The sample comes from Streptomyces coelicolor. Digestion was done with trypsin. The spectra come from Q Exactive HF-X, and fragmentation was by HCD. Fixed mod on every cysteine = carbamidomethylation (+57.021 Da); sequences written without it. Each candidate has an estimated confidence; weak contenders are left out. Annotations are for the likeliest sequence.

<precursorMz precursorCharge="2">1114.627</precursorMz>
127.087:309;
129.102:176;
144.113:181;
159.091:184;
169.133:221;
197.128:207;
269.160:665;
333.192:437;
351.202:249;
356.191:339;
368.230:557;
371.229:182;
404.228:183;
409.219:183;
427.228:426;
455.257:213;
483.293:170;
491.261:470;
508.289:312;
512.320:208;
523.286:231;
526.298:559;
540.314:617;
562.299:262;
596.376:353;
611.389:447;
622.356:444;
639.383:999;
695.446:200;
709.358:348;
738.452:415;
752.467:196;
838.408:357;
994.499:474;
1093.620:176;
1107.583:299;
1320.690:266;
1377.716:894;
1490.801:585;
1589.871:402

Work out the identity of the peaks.
333.192	y2 +WK
404.228	y3 +A
491.261	y4 +S
562.299	y5 +A
838.408	y7 +EF
994.499	y9 +GV
1107.583	y10 +I
1320.690	y13 +GGV
1377.716	y14 +G
1490.801	y15 +L
1589.871	y16 +V
197.128	b2 +VP
368.230	b3 +K(carb)
455.257	b4 +S
526.298	b5 +A
639.383	b6 +I
738.452	b7 +V
129.102	y1-H2O
351.202	b3-NH3
508.289	b5-H2O
622.356	b6-NH3
169.133	a2
611.389	a6
269.160	int(PK(carb))
356.191	int(PK(carb)S)
371.229	int(SAIV)
427.228	int(PK(carb)SA)
540.314	int(PK(carb)SAI)
159.091	Imm-W

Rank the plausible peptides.
VPK(carb)SAIVLGGGVIGVEFASAWK - 0.90